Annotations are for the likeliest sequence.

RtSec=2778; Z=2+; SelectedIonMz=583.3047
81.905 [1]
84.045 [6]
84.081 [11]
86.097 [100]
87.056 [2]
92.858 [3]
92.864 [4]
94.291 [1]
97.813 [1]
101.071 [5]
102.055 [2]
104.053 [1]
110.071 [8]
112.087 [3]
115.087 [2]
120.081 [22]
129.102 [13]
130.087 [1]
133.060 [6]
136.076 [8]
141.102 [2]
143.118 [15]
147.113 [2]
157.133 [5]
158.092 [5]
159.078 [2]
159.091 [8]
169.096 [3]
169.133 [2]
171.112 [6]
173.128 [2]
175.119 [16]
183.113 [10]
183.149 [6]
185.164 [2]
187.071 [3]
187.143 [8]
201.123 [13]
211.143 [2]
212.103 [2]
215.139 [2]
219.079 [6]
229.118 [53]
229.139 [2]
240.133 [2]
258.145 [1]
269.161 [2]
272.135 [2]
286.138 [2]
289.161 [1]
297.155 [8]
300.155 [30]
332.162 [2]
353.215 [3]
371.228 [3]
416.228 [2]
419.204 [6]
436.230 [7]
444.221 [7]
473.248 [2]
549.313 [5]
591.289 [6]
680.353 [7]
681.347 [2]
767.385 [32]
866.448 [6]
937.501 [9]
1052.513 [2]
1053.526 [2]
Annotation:
175.119,y1
289.161,y2
436.230,y3
549.313,y4
680.353,y5
767.385,y6
866.448,y7
1052.513,y9
229.118,b2
300.155,b3
158.092,y1-NH3
272.135,y2-NH3
419.204,y3-NH3
201.123,a2
143.118,int. AV-CO
171.112,int. AV
187.071,int. DA
219.079,int. SM
240.133,int. AVS-H2O
258.145,int. AVS
286.138,int. DAV
332.162,int. SMI
86.097,imm(L/I)
87.056,imm(N)
104.053,imm(M)
112.087,imm(R-NH3)
120.081,imm(F)
Best candidate: LDAVSMIFNR
P(correct): 0.99
Modifications: none
Elemental formula: C51H84N14O15S
Precursor mass error: -1.1 ppm
Intensity explained: 66%
Cleavages seen: 9 of 9
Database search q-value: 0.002
Neutral mass: 1164.595 Da
Order taken from the database: none

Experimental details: Recorded for this sample: organism: bioreactor microbial community (Methylocystis, Pseudoxanthomonas, Meiothermus); treatment: methane with selenate as electron acceptor. For digestion, trypsin was used. Spectra from Q Exactive Plus, fragmentation method HCD.